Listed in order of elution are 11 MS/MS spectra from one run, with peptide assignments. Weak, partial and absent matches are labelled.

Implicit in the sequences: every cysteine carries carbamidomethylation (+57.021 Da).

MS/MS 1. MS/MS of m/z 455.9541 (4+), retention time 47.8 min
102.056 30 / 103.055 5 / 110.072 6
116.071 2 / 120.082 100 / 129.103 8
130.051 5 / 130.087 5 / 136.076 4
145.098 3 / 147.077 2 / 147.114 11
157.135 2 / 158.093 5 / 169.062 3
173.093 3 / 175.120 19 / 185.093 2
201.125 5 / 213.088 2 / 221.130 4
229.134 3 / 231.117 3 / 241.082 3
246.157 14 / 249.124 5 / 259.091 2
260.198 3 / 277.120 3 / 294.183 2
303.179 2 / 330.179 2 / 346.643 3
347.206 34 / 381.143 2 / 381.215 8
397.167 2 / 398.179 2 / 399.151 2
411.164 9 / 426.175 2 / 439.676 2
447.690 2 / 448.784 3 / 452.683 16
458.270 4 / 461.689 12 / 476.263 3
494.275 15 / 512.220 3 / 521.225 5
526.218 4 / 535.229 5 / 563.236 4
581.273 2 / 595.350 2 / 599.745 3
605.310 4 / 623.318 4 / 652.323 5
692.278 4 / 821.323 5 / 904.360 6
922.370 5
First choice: SSNHHEETFEEFTAR
Estimated probability: 99%
Alternative assignments: none found
Peak identities: y1 (175.120), y2 (246.157), y3 (347.206), y4 (494.275), y5 (623.318), b4 (426.175), b5 (563.236), b6 (692.278), b6(2+) (346.643), b7 (821.323), b7(2+) (411.164), b8 (922.370), b8(2+) (461.689), b9(2+) (535.229), b10(2+) (599.745), y1-NH3 (158.093), y2-NH3 (229.134), y3-NH3 (330.179), y4-H2O (476.263), y5-H2O (605.310), b8-H2O (904.360), b8-H2O(2+) (452.683), b9-H2O(2+) (526.218), a2 (147.077), a4 (398.179), TA-CO internal (145.098), TA internal (173.093), TF-CO internal (221.130), TF internal (249.124), FE internal (277.120), imm. E (102.056), imm. H (110.072), imm. F (120.082)

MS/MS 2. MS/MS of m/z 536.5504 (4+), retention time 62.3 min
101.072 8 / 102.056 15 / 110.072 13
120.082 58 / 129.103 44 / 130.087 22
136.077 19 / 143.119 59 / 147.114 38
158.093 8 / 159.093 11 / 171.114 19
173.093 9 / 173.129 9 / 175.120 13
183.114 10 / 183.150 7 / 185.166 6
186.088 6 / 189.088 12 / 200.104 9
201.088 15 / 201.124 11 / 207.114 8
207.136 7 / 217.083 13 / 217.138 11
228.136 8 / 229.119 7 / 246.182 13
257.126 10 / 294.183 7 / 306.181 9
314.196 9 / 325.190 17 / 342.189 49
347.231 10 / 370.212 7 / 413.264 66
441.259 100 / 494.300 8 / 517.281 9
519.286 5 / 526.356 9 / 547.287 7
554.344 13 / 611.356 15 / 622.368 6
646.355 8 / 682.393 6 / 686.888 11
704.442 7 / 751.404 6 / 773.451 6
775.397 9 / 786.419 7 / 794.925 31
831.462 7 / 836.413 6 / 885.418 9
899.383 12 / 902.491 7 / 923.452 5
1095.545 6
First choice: RGQVISEEQRPGTPLFTVK via the M+1 peak
Estimated probability: 99%
Alternative assignments: none found
Peak identities: y1 (147.114), y2 (246.182), y3 (347.231), y4 (494.300), y6 (704.442), y11(2+) (622.368), y12(2+) (686.888), y13(2+) (751.404), y14(2+) (794.925), b3 (342.189), b4 (441.259), b5 (554.344), y1-H2O (129.103), y1-NH3 (130.087), y14-NH3(2+) (786.419), a3 (314.196), a4 (413.264), imm. Q (101.072), imm. E (102.056), imm. F (120.082)

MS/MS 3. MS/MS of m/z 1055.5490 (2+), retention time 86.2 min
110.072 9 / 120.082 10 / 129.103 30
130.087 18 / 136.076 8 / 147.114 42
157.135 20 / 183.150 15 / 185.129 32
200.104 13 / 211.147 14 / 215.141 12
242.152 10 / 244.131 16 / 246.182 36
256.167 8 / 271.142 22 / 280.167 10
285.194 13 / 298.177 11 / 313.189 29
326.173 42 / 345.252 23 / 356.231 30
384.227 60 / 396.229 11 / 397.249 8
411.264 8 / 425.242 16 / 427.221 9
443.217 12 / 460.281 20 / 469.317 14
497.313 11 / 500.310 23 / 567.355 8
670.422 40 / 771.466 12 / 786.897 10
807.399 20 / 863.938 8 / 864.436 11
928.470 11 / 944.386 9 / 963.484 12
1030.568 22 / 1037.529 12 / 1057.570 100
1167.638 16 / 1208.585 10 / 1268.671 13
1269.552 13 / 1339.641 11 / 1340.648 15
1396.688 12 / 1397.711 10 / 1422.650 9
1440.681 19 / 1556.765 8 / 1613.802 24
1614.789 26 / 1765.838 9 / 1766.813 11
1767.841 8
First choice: ALAGAIGCGATHGAMTPIDVVK
Estimated probability: 99%
Alternative assignments: none found
Peak identities: y1 (147.114), y2 (246.182), y3 (345.252), y4 (460.281), y6 (670.422), y7 (771.466), y10 (1030.568), y11 (1167.638), y12 (1268.671), y15 (1556.765), y16 (1613.802), y16(2+) (807.399), y17(2+) (863.938), y20(2+) (963.484), b2 (185.129), b3 (256.167), b4 (313.189), b5 (384.227), b6 (497.313), b14 (1208.585), b15 (1339.641), b16 (1440.681), b19 (1765.838), y1-H2O (129.103), y1-NH3 (130.087), a2 (157.135), a4 (285.194), a5 (356.231), a6 (469.317), PI-CO internal (183.150), AGA internal (200.104), PI internal (211.147), LAG internal (242.152), PID internal (326.173), PIDV internal (425.242), TPID internal (427.221), imm. H (110.072), y17(2+) isotope (864.436), b15 isotope (1340.648)

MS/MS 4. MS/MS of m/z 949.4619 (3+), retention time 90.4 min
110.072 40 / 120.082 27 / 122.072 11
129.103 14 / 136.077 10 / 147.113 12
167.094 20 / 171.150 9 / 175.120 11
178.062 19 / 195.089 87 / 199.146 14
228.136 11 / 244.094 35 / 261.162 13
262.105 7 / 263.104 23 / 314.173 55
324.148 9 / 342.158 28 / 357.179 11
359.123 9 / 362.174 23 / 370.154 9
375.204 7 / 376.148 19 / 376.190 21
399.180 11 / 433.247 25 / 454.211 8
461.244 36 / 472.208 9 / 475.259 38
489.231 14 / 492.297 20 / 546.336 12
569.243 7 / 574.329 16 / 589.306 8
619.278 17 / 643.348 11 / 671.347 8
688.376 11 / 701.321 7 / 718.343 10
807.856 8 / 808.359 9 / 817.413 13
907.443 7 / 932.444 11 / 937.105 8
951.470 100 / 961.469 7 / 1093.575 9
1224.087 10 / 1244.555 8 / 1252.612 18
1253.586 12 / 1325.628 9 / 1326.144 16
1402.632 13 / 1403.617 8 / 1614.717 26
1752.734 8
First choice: GHFGPLNTVAVHPDGTGYSSGGEDGFIR via the M+2 peak
Estimated probability: 65%
Alternative assignments: GHFGPLN(+0.98)TVAVHPDGTGYSSGGEDGFIR via the M+1 peak (20%)
Deamidation and a 13C precursor both add about 1 Da.
Peak identities, taking the likeliest candidate: y1 (175.120), y4 (492.297), y12 (1244.555), y14 (1402.632), y16 (1614.717), y16(2+) (807.856), y26(2+) (1325.628), b2 (195.089), b3 (342.158), b4 (399.180), b11 (1093.575), y5-H2O (589.306), b3-H2O (324.148), a2 (167.094), GGE internal (244.094), GGED internal (359.123), imm. H (110.072), imm. F (120.082), imm. Y (136.077), y16(2+) isotope (808.359)

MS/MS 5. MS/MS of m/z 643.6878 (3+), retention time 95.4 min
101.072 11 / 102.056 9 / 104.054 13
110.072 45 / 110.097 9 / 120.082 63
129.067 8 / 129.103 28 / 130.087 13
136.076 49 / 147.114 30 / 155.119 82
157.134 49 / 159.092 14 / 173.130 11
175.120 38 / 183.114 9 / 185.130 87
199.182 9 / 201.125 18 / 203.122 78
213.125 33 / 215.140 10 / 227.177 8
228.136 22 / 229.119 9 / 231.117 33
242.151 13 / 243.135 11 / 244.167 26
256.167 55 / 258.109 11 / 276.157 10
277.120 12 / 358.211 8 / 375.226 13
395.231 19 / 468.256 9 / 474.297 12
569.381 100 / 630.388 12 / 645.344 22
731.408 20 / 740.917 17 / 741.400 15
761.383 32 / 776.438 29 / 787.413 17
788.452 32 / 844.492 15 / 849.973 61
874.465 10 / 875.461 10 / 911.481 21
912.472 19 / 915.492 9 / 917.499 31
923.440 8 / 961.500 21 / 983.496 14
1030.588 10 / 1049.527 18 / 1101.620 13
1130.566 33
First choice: VMFATNRPNTLDPALLR
Estimated probability: 90%
Alternative assignments: none found
Peak identities: y1 (175.120), y5 (569.381), y13(2+) (740.917), y14(2+) (776.438), y15(2+) (849.973), y16(2+) (915.492), b2 (231.117), a2 (203.122), imm. M (104.054), imm. F (120.082)

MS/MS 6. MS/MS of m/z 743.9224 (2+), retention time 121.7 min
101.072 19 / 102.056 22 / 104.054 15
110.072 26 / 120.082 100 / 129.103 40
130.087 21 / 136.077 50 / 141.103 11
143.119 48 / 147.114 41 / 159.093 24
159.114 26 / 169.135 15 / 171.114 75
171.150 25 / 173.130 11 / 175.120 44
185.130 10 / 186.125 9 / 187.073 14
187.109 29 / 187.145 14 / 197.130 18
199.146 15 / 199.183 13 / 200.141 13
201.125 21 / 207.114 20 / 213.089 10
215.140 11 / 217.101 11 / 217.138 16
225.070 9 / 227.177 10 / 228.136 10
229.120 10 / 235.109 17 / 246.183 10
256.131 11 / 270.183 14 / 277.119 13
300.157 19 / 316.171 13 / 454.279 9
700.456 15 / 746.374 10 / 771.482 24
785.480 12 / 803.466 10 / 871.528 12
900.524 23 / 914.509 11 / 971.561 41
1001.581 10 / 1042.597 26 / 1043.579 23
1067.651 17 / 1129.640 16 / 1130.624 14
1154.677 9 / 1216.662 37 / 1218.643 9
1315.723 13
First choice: AVVSSAAEAAEVLLR via the M+1 peak
Estimated probability: 99%
Alternative assignments: none found
Peak identities: y1 (175.120), y7 (771.482), y8 (900.524), y9 (971.561), y10 (1042.597), y11 (1129.640), y12 (1216.662), y13 (1315.723), b2 (171.114), b3 (270.183), a2 (143.119), AEV internal (300.157), imm. E (102.056)

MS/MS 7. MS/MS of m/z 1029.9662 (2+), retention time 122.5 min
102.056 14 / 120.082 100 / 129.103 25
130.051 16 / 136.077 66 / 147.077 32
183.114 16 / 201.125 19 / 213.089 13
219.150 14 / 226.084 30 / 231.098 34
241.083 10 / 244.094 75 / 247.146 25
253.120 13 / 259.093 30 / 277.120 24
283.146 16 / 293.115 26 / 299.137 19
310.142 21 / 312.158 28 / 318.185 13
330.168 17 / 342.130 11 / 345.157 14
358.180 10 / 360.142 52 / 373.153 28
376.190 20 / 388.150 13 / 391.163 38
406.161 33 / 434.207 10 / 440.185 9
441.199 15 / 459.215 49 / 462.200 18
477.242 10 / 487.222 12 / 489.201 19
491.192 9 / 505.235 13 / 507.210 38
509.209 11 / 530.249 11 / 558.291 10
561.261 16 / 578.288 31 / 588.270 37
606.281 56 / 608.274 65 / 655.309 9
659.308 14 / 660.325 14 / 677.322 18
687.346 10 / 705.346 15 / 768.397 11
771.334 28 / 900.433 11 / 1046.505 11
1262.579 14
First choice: ENFYELTDFKYPSNYQ via the M+1 peak
Estimated probability: 99%
Alternative assignments: none found
Peak identities: y1 (147.077), y2 (310.142), y5 (608.274), y6 (771.334), y8 (1046.505), y10 (1262.579), b2 (244.094), b3 (391.163), y1-NH3 (130.051), y2-NH3 (293.115), b2-H2O (226.084), b3-H2O (373.153), a1 (102.056), PSN internal (299.137), LTD-H2O internal (312.158), LTD internal (330.168), FYE internal (440.185), ELTD internal (459.215), YPSN internal (462.200), imm. F (120.082), imm. Y (136.077)

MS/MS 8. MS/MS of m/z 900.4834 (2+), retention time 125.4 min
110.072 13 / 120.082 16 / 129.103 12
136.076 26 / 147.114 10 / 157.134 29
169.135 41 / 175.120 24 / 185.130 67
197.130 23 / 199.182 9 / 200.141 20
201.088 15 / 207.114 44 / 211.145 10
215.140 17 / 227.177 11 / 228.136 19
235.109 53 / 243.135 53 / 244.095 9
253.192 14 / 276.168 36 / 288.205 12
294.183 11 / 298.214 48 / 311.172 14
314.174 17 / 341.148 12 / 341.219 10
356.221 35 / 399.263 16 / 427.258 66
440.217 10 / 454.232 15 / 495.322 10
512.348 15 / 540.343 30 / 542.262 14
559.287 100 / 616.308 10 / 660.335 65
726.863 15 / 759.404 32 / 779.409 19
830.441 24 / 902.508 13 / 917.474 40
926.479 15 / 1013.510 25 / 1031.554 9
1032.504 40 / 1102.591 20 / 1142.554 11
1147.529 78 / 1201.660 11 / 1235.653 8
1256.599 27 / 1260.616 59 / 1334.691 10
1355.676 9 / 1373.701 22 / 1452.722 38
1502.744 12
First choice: ALLELLDDSAVTPGETR
Estimated probability: 90%
Alternative assignments: none found
Peak identities: y1 (175.120), y2 (276.168), y5 (559.287), y6 (660.335), y7 (759.404), y8 (830.441), y9 (917.474), y10 (1032.504), y11 (1147.529), y12 (1260.616), y13 (1373.701), y14 (1502.744), b2 (185.130), b3 (298.214), b4 (427.258), b5 (540.343), y5-NH3 (542.262), a2 (157.134), a4 (399.263), a5 (512.348), LL-CO internal (199.182), LE-CO internal (215.140), LL internal (227.177), LE internal (243.135), LLE internal (356.221)

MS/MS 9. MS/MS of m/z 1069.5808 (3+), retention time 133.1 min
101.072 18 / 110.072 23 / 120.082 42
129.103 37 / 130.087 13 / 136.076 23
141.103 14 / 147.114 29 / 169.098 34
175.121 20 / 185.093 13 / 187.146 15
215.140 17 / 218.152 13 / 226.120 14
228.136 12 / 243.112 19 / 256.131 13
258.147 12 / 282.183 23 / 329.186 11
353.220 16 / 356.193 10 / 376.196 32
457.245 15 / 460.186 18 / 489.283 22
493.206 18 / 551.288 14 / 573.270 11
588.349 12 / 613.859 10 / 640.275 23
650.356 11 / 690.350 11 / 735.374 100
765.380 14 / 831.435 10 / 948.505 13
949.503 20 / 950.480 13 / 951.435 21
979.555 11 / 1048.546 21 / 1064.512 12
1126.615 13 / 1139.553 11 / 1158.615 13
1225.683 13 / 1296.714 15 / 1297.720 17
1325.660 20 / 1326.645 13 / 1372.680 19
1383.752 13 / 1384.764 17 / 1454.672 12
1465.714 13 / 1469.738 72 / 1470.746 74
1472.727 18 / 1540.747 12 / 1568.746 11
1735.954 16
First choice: KLVGNPQLEFVASPALAPPEVQVDADLMQK via the M+2 peak
Estimated probability: 90%
Alternative assignments: none found
Peak identities: y1 (147.114), y12 (1372.680), y13 (1469.738), y13(2+) (735.374), y14 (1540.747), b9 (979.555), b10 (1126.615), b11 (1225.683), b12 (1296.714), b13 (1383.752), b17 (1735.954), y1-NH3 (130.087), y2-NH3 (258.147), imm. F (120.082), b12 isotope (1297.720), b13 isotope (1384.764), y13 isotope (1470.746)

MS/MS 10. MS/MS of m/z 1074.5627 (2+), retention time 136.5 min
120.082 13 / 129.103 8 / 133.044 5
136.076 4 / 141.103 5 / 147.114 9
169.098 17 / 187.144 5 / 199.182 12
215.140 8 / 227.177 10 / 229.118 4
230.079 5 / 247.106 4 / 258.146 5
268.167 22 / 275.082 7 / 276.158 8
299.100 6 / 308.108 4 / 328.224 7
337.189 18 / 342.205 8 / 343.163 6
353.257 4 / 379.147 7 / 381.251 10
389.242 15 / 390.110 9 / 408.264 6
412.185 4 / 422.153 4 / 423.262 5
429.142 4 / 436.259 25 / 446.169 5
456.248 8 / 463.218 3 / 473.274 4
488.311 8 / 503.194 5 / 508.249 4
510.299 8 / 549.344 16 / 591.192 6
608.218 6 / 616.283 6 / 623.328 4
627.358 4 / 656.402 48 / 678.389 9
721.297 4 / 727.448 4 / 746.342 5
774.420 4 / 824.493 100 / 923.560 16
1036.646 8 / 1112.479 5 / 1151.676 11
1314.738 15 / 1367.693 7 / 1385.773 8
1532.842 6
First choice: ILN(+0.98)NCFAYDLVPAPAVIEK
Estimated probability: 95%
Alternative assignments: none found
Peak identities: y1 (147.114), y2 (276.158), y3 (389.242), y4 (488.311), y6 (656.402), y8 (824.493), y9 (923.560), y10 (1036.646), y11 (1151.676), y12 (1314.738), y13 (1385.773), y14 (1532.842), b2 (227.177), b3 (342.205), b4 (456.248), b5 (616.283), b9 (1112.479), y1-H2O (129.103), y2-H2O (258.146), a2 (199.182), PA-CO internal (141.103), PA internal (169.098), LN(+0.98) internal (229.118), N(+0.98)N internal (230.079), VPA internal (268.167), NC internal (275.082), CF internal (308.108), PAPA internal (337.189), LN(+0.98)N internal (343.163), CFA internal (379.147), LVPA internal (381.251), N(+0.98)NC internal (390.110), NCF internal (422.153), PAPAV internal (436.259), AYDL internal (463.218), LN(+0.98)NC internal (503.194), PAVIE internal (510.299), PAPAVI internal (549.344), imm. F (120.082), imm. C(cam) (133.044), imm. Y (136.076)

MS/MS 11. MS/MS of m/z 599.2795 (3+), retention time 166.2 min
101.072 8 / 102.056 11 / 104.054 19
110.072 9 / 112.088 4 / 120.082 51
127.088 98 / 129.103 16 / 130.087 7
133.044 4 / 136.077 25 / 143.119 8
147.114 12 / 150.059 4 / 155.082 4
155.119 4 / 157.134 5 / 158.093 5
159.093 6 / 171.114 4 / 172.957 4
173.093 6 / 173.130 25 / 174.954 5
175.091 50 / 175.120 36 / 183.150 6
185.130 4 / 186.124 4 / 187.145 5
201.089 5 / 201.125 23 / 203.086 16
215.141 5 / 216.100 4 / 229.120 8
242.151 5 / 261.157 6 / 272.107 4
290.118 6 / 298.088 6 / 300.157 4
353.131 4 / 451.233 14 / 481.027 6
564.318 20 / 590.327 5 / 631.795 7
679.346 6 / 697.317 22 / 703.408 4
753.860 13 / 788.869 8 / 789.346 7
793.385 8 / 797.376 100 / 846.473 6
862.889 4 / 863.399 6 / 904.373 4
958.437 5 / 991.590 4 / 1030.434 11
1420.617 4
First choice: no reliable match

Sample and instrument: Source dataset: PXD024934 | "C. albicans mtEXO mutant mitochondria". The sample originates from Candida albicans. Sample details: material: isolated mitochondria; extract: FASP trypsin digest. Protease for the digest: trypsin. The instrument was LTQ Orbitrap Elite, and the fragmentation method was HCD.